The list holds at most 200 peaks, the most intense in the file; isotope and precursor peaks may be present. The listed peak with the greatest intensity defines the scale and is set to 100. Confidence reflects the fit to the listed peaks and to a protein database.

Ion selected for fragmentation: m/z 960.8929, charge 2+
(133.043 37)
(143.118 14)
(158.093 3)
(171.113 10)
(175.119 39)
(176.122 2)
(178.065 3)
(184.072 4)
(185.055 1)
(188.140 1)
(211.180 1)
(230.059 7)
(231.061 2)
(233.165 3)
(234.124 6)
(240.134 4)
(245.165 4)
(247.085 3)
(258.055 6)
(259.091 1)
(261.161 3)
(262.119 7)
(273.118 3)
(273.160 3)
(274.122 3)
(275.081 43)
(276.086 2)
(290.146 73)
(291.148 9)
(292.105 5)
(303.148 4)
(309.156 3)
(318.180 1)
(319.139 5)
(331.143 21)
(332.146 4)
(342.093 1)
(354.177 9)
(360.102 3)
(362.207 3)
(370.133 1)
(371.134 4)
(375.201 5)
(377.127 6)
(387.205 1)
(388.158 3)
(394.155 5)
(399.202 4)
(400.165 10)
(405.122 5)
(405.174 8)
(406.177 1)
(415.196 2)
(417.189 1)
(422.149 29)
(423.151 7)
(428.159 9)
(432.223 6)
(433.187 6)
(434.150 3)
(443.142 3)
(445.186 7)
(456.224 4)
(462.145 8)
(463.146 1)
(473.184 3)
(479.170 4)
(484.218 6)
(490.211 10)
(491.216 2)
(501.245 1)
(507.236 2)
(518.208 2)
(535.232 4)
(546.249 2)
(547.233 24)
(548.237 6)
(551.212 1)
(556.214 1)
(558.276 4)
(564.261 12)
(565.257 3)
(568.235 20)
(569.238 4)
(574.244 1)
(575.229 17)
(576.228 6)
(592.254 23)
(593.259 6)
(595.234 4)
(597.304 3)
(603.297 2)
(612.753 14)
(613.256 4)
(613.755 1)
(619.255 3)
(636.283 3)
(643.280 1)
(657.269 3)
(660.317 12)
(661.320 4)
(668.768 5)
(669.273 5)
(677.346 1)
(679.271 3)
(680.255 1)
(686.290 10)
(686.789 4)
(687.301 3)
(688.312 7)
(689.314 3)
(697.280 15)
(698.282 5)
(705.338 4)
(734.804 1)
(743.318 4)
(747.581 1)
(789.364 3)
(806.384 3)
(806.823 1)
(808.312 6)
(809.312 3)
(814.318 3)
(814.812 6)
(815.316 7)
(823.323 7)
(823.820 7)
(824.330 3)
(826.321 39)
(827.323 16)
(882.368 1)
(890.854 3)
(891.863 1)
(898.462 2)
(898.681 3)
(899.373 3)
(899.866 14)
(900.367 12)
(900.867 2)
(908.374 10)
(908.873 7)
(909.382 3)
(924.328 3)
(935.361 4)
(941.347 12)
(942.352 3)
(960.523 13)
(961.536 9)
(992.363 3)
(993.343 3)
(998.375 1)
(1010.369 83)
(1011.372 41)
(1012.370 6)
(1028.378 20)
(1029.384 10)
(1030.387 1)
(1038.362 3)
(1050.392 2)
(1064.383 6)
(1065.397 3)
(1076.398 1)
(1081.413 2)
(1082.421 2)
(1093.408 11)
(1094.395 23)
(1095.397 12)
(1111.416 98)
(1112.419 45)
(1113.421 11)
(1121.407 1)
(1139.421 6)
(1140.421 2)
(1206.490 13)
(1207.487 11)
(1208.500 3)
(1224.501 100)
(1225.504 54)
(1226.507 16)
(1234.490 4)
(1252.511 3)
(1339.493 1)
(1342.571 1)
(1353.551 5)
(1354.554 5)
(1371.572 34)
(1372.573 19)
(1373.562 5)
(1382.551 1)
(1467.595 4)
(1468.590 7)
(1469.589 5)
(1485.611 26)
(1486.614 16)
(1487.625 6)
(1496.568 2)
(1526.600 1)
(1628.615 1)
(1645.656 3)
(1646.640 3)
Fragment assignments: none
Match: none found
Measured neutral mass: 1919.771 Da

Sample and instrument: The analysed material came from Homo sapiens. Sample details: strain: HEK293T; material: cells; treatment: paclitaxel (mitotic arrest); time: mitosis; medium: DMEM with 10% fetal bovine serum; extract: anti-FLAG immunoprecipitation, in-gel digest. Proteins were proteolysed with trypsin. Fragmentation was carried out by HCD, with Q Exactive HF as the instrument.